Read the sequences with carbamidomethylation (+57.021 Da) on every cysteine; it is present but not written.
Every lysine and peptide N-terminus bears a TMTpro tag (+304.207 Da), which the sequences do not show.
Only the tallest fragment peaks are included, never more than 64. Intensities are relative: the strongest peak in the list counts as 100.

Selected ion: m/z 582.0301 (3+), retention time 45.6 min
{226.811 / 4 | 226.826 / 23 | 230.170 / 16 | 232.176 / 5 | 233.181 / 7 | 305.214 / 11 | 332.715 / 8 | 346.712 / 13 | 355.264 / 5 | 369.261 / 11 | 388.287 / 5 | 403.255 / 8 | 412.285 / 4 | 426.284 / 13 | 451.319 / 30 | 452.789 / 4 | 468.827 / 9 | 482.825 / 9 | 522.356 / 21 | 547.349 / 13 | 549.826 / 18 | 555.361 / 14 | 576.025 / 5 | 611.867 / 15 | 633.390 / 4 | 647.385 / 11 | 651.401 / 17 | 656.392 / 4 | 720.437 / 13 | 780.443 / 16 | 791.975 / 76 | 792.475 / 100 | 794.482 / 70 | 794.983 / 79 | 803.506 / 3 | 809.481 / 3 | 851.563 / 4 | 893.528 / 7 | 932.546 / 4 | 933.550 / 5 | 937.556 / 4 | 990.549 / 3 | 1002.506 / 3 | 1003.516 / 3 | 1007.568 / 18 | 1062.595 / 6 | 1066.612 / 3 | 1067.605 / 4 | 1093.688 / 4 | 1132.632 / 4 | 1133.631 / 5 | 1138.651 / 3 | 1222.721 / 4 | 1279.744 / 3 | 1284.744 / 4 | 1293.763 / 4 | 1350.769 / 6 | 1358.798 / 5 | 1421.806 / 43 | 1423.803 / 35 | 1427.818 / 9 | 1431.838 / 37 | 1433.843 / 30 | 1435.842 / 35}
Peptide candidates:
* KNLEEAK, 0.99
Modifications: only the fixed ones
Formula: C59[13C]21H137N13[15N]6O22
Theoretical neutral mass: 1743.0712 Da
Precursor mass error: -1.6 ppm
Explained intensity: 23%
From protein: Uncharacterized protein (Bd0942, Q6MPB6)
Position in protein: 91-97
Species: Bdellovibrio bacteriovorus
Observed mass: 1743.068 Da
Identified fragments:
ion	m/z
intact tag	305.214
b1^2	369.261
b2^2	426.284
y1	451.319
b3^2	482.825
y2	522.356
b4^2	547.349
prec-H2O^3	576.025
b5^2	611.867
y3-H2O	633.390
b6^2	647.385
y3	651.401
y4	780.443
b2	851.563
y5	893.528
y6-NH3	990.549
y6	1007.568
b4	1093.688
b5	1222.721
b6	1293.763

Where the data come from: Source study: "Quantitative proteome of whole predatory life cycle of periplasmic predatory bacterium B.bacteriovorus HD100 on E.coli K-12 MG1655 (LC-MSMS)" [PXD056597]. Species of origin: Bdellovibrio bacteriovorus HD100. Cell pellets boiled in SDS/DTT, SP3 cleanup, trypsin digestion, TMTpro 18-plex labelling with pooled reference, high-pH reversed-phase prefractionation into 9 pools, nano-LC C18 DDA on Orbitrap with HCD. The sample: strain: HD100 and K-12 MG1655; material: cell pellet; genotype: wild type; medium: Ca/HEPES buffer. The sample was digested using trypsin. Acquisition instrument: Orbitrap Fusion Lumos.